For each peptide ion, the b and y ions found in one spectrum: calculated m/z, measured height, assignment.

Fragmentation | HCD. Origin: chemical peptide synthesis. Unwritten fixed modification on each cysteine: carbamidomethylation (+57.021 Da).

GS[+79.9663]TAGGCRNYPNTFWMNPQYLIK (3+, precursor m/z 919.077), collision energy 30
147.113	23	y(1)
260.197	16	y(2)
373.281	13	y(3)
536.344	14	y(4)
596.813	8	y(9)++
708.772	6	b(13)++
761.456	100	y(6)
782.306	8	b(14)++
875.346	6	b(15)++
875.499	80	y(7)
940.866	8	b(16)++
1104.393	21	b(10)
1180.059	22	y(19)++
1192.618	97	y(9)
1215.578	8	y(20)++
1339.687	26	y(10)
1440.734	13	y(11)
1651.830	6	y(13)

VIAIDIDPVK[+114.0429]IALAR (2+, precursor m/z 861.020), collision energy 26
175.119	17	y(1)
213.160	35	b(2)
284.197	64	b(3)
397.281	14	b(4)
512.308	62	b(5)
543.361	12	y(5)
625.392	24	b(6)
662.883	29	y(11)++
719.425	33	y(12)++
740.419	21	b(7)
754.943	69	y(13)++
811.485	18	y(14)++
981.620	91	y(8)
1096.647	100	y(9)
1209.731	47	y(10)
1324.758	76	y(11)
1508.880	21	y(13)

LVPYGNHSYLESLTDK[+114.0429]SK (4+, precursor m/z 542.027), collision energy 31
147.113	9	y(1)
213.160	44	b(2)
234.145	12	y(2)
296.158	2	y(4)++
346.682	12	y(5)++
403.224	4	y(6)++
446.740	1	y(7)++
476.283	24	y(3)
591.310	46	y(4)
649.335	3	y(10)++
651.650	20	y(16)+++
684.673	3	y(17)+++
692.357	100	y(5)
761.381	4	y(12)++
805.441	13	y(6)
846.913	10	y(14)++
892.473	31	y(7)
928.445	11	y(15)++
1021.516	15	y(8)
1134.600	6	y(9)
1297.663	3	y(10)
1384.695	1	y(11)

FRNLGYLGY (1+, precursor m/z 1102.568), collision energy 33
239.103	11	y(2)
304.177	100	b(2)
352.187	20	y(3)
418.220	74	b(3)
531.304	31	b(4)
588.325	37	b(5)
751.389	50	b(6)
799.398	9	y(7)
864.473	37	b(7)
921.494	61	b(8)
955.500	15	y(8)

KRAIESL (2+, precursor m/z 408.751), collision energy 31
132.102	87	y(1)
219.134	69	y(2)
285.203	11	b(2)
343.203	24	b(6)++
469.325	30	b(4)
598.367	100	b(5)
685.399	53	b(6)
688.399	12	y(6)

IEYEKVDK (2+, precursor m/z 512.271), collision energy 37
147.113	84	y(1)
243.134	67	b(2)
262.140	37	y(2)
361.208	46	y(3)
391.208	15	y(6)++
489.303	44	y(4)
618.346	32	y(5)
762.403	9	b(6)
781.409	100	y(6)
910.452	50	y(7)

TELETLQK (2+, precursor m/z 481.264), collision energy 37
147.113	16	y(1)
231.098	100	b(2)
275.171	38	y(2)
344.182	48	b(3)
388.255	24	y(3)
473.224	3	b(4)
489.303	39	y(4)
618.346	25	y(5)
731.430	39	y(6)
860.472	5	y(7)

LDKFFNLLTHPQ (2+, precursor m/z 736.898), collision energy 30
147.076	27	y(1)
229.118	5	b(2)
244.129	100	y(2)
357.213	10	b(3)
381.188	12	y(3)
482.236	14	y(4)
504.282	25	b(4)
595.320	14	y(5)
622.843	17	y(10)++
651.350	5	b(5)
680.356	5	y(11)++
708.404	11	y(6)
822.447	16	y(7)
878.477	6	b(7)
969.515	32	y(8)
1116.584	24	y(9)
1229.668	11	b(10)

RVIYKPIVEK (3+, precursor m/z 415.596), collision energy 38
147.113	71	y(1)
256.177	53	b(2)
276.155	66	y(2)
293.184	27	y(5)++
330.713	1	b(5)++
369.261	100	b(3)
375.224	91	y(3)
379.240	28	b(6)++
435.782	4	b(7)++
488.308	39	y(4)
532.324	67	b(4)
585.361	35	y(5)
660.419	59	b(5)
713.456	2	y(6)

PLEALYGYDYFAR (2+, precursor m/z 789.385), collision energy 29
175.119	5	y(1)
211.144	39	b(2)
246.156	2	y(2)
340.187	40	b(3)
393.224	4	y(3)
411.224	56	b(4)
524.308	20	b(5)
527.735	1	y(8)++
556.288	20	y(4)
671.315	7	y(5)
687.371	7	b(6)
744.393	1	b(7)
834.378	11	y(6)
891.400	73	y(7)
1022.483	1	b(9)
1054.463	100	y(8)
1167.547	38	y(9)
1238.584	35	y(10)
1367.627	43	y(11)
1480.711	9	y(12)

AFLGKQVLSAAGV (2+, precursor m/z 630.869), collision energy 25
118.086	43	y(1)
175.108	100	y(2)
219.113	68	b(2)
246.145	100	y(3)
317.182	29	y(4)
332.197	25	b(3)
372.724	14	b(7)++
404.214	39	y(5)
429.266	29	b(8)++
472.782	50	b(9)++
508.300	43	b(10)++
517.298	25	y(6)
521.816	25	y(11)++
543.819	43	b(11)++
572.330	68	b(12)++
645.372	11	b(6)
744.440	54	b(7)
857.524	79	b(8)
929.541	50	y(10)
944.556	50	b(9)
1015.594	71	b(10)
1042.625	21	y(11)
1086.631	46	b(11)
1143.652	21	b(12)

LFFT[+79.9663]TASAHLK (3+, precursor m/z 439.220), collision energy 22
147.113	8	y(1)
260.197	13	y(2)
261.160	72	b(2)
278.166	18	y(5)++
313.685	8	y(6)++
364.208	10	y(7)++
408.228	7	b(3)
468.293	13	y(4)
528.250	100	y(9)++
555.325	67	y(5)
601.784	95	y(10)++
626.362	20	y(6)
727.410	19	y(7)
908.424	7	y(8)

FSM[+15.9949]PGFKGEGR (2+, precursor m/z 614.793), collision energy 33
175.119	5	y(1)
232.140	15	y(2)
235.108	6	b(2)
375.698	4	y(7)++
382.143	6	b(3)
418.204	14	y(4)
424.225	47	y(8)++
497.742	14	y(9)++
541.258	9	y(10)++
546.299	9	y(5)
693.368	7	y(6)
750.389	12	y(7)
847.442	100	y(8)
994.477	3	y(9)

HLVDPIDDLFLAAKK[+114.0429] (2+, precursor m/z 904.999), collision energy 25
251.150	87	b(2)
261.156	23	y(1)
350.219	37	b(3)
389.251	26	y(2)
460.288	22	y(3)
465.246	100	b(4)
531.325	20	y(4)
639.840	7	b(11)++
644.409	12	y(5)
675.382	11	b(6)
790.409	15	b(7)
836.469	11	y(14)++
904.561	17	y(7)
1018.520	11	b(9)
1019.588	14	y(8)
1165.589	12	b(10)
1278.673	14	b(11)
1344.752	64	y(11)
1349.710	14	b(12)
1420.747	21	b(13)
1459.779	32	y(12)
1558.848	44	y(13)